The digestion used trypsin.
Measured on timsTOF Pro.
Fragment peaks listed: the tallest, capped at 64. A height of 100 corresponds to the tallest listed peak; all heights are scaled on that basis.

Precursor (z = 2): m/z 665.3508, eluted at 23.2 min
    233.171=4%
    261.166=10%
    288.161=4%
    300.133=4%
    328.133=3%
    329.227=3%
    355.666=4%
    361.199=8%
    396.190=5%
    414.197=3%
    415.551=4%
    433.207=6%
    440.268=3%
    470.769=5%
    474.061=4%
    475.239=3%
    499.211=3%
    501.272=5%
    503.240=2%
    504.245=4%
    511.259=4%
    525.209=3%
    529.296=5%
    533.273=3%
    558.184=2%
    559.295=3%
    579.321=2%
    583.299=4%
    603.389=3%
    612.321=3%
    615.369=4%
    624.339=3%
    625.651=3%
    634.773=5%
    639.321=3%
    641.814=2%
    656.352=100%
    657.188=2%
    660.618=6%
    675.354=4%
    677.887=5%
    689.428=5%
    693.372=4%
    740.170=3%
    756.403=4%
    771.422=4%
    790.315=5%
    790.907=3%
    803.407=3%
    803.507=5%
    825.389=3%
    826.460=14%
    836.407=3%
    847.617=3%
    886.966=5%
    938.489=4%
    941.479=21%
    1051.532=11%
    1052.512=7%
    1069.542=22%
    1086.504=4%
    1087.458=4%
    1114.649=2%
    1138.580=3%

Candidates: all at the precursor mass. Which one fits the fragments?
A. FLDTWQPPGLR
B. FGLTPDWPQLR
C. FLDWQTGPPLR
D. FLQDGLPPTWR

The answer is D, FLQDGLPPTWR. Count of matched b and y ions: 1 for A, 0 for B, 1 for C and 7 for D.

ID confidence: 0.99
Assigned peaks:
656.352	y5
1069.542	y9
941.479	y8
826.460	y7
1051.532	y9-H2O
361.199	y2
1052.512	y9-NH3
504.245	b4
583.299	y10-NH3^2+
639.321	y5-NH3
414.197	internal LQDG
559.295	y4